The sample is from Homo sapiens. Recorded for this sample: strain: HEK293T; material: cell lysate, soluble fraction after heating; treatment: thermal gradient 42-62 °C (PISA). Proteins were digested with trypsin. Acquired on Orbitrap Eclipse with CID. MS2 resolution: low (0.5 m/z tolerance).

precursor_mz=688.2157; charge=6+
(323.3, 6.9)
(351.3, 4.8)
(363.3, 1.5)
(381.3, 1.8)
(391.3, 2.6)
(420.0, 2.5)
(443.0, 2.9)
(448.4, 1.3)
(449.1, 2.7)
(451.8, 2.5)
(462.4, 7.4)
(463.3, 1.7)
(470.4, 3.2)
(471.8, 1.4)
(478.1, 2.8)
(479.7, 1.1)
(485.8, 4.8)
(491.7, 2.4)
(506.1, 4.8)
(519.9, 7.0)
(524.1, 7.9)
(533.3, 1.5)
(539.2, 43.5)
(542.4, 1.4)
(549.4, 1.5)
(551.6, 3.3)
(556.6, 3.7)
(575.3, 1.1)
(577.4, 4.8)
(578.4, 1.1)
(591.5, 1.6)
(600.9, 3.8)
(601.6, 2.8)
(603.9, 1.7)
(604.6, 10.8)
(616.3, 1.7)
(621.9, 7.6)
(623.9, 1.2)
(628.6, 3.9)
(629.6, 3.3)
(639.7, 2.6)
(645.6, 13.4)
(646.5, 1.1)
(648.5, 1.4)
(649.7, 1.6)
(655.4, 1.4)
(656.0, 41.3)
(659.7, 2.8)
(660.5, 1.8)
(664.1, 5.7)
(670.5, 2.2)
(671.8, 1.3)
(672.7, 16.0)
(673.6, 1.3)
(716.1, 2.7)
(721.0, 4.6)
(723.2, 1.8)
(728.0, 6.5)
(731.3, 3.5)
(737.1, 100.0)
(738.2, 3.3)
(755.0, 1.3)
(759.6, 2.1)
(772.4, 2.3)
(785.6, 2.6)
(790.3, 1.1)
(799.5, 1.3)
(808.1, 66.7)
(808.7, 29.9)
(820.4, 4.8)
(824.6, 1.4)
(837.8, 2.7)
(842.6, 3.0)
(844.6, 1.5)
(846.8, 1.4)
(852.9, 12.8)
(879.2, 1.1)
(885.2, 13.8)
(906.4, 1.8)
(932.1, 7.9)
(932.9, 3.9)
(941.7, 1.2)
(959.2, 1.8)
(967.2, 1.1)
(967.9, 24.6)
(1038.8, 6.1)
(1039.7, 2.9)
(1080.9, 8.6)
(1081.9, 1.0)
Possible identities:
- [+304.2071]-K[+304.2071]YGGSVGSQPPPVAPEPGPVPSSPSQEPPTK[+304.2071]R 0.95
Modified residues: a TMTpro tag on the N-terminus, a TMTpro tag on K1 and a TMTpro tag on K31 | Formula: C166[13C]21H298N42[15N]6O55 | Theoretical neutral mass: 4123.2524 Da | Precursor mass error: -0.4 ppm | Explained intensity: 47% | Cleavages seen: 5 of 31 | Taxon: Homo sapiens | Neutral mass: 4123.251 Da | Order not shown by the fragments: K1-Q9, P11-A14, P15-E16, P17-V20, P21-R32
Peak labels:
- y16 3+, 656.0
- y9 2+ or b8 2+, 672.7
- b9 2+, 737.1
- y12 2+, 808.1
- y22 3+, 852.9
- y23 3+, 885.2
- b14 2+, 967.9
- b16 2+, 1080.9